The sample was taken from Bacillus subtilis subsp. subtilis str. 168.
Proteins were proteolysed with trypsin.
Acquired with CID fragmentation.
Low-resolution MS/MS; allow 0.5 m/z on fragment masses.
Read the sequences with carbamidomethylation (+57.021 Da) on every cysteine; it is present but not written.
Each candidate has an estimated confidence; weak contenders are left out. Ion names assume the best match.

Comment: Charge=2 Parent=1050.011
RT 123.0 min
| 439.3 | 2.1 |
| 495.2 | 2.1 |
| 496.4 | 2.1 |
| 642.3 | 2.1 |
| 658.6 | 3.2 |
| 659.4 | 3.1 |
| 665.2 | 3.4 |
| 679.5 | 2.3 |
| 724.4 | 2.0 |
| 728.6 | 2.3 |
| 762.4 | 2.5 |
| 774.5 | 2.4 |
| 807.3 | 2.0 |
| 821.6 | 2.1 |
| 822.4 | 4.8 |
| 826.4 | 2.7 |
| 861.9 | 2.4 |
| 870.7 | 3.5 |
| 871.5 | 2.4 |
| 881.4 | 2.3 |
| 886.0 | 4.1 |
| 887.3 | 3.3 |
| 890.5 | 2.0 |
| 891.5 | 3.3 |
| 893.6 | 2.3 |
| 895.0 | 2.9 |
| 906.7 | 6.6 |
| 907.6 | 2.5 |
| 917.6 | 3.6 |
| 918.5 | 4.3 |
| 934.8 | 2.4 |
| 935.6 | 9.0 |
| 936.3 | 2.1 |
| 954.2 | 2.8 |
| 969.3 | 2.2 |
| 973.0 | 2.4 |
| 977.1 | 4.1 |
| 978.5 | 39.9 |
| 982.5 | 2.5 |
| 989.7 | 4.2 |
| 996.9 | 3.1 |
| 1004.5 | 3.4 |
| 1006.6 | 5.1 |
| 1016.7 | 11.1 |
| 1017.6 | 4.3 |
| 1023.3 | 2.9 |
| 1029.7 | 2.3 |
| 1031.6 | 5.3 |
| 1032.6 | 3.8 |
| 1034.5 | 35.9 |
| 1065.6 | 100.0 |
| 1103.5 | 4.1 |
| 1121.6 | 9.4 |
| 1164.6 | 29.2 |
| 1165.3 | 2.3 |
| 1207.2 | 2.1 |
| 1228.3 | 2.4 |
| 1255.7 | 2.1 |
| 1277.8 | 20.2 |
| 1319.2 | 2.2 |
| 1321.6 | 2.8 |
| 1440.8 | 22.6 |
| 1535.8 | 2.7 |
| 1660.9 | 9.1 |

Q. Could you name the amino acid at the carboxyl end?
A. Arginine, R.

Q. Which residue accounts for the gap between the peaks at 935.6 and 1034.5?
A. The spacing of 98.9 matches valine (V), whose residue mass is 99.1.

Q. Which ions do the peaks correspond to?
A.
y7: 881.4
y8 +P: 978.5
y9 +S: 1065.6
y10 +V: 1164.6
y11 +L: 1277.8
y12 +Y: 1440.8
y14 +GY: 1660.9
y15^2+ +Q: 895.0
b3 +YFQ: 439.3
b5 +GY: 659.4
b6 +Y: 822.4
b7 +L: 935.6
b8 +V: 1034.5
b9 +S: 1121.6
b13: 1535.8
b5-NH3: 642.3
b7-H2O: 917.6
b7-NH3: 918.5
b8-H2O: 1016.7
b9-H2O: 1103.5
a8: 1006.6

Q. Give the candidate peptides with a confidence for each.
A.
1) YFQGYYLVSPSETFLER [99%]